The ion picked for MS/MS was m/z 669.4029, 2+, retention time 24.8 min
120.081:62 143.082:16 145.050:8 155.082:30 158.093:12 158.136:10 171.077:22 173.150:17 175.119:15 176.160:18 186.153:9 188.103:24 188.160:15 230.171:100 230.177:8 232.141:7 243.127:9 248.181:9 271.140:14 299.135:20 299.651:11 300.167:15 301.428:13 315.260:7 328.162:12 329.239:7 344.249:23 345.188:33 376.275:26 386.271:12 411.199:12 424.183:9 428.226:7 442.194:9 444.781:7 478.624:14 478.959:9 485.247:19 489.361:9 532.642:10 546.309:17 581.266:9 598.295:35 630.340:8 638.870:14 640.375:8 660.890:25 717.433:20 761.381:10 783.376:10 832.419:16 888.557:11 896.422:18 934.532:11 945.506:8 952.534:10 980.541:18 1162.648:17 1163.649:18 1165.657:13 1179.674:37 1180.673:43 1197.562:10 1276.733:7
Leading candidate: (+229.16)-RSSSMALK(+229.16) 0.90
Modified residues: a TMT 6/10/11-plex tag on the N-terminus and a TMT 6/10/11-plex tag on K8 | Calculated monoisotopic mass: 1336.7903 Da | Mass error: +0.7 ppm | Explained intensity: 22% | Bond coverage: 3 of 7 | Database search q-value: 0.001 | Protein: Prickle-like protein 2 (Prickle2, Q80Y24) | Taxon: Mus musculus | Observed mass: 1336.791 Da | Order not shown by the fragments: S2-A6
Marked peaks: 230.171: tag ion, 376.275: y1, 660.890: parent-NH3(2+), 832.419: b6-NH3, 386.271: b1, 934.532: y7-H2O, 952.534: y7, 761.381: b5-NH3, 489.361: y2, 630.340: b4-NH3, 945.506: b7-NH3

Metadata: Species of origin: Mus musculus. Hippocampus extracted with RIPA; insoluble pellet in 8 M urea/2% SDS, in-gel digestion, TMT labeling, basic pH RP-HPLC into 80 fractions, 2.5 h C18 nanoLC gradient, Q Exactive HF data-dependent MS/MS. Sample conditions: run type: fraction series; material: hippocampus; time: 12 months of age; extract: RIPA-insoluble fraction (8 M urea, 2% SDS); tmt mix: wild type and N40K transgenic; fraction: 15. Peptides were generated by digestion with trypsin. Peptides were fragmented with HCD and the spectra were recorded on Q Exactive HF.